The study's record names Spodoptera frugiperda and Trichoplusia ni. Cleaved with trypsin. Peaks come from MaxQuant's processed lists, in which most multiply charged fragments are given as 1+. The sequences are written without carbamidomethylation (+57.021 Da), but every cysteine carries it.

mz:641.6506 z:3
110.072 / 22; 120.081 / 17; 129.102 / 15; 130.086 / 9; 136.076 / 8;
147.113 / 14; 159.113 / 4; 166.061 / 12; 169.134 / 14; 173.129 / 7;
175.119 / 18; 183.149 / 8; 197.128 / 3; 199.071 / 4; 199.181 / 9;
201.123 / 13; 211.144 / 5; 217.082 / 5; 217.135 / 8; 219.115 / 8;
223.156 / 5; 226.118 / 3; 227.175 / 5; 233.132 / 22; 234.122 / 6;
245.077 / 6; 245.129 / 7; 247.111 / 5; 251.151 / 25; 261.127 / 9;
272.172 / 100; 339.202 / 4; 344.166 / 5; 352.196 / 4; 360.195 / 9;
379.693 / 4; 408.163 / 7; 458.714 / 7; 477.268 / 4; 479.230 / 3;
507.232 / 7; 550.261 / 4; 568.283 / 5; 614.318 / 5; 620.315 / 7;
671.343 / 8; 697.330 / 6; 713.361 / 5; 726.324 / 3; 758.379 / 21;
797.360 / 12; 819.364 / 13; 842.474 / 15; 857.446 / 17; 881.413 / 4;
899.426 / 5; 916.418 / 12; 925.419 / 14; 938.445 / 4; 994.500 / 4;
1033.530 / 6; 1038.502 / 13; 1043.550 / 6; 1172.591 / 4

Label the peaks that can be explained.
147.113  y1 +K
477.268  y4 +QTT
671.343  y6 +GH
758.379  y7 +S
379.693  y7(2+)
857.446  y8 +V
1043.550  y10 +SV
1172.591  y11 +E
261.127  b2 +M(ox)I
408.163  b3 +M(ox)
507.232  b4 +V
620.315  b5 +L
129.102  y1-H2O
130.086  y1-NH3
197.128  b2-CH4SO
344.166  b3-CH4SO
233.132  a2
360.195  int(IM(ox)V)
110.072  imm. H

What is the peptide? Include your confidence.
1) M(ox)IM(ox)VLMESVVSGHQTTK - 99%

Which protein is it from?
Large ribosomal subunit protein bL33m (LOC118267426, A0A2H1VY37, Spodoptera frugiperda), residues 15 to 31.

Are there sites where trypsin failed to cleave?
No missed cleavages.

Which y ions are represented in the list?
y1, y4, y6, y7, y8, y10 and y11.

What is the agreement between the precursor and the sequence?
m/z (calc) = 641.6510; error = -0.6 ppm.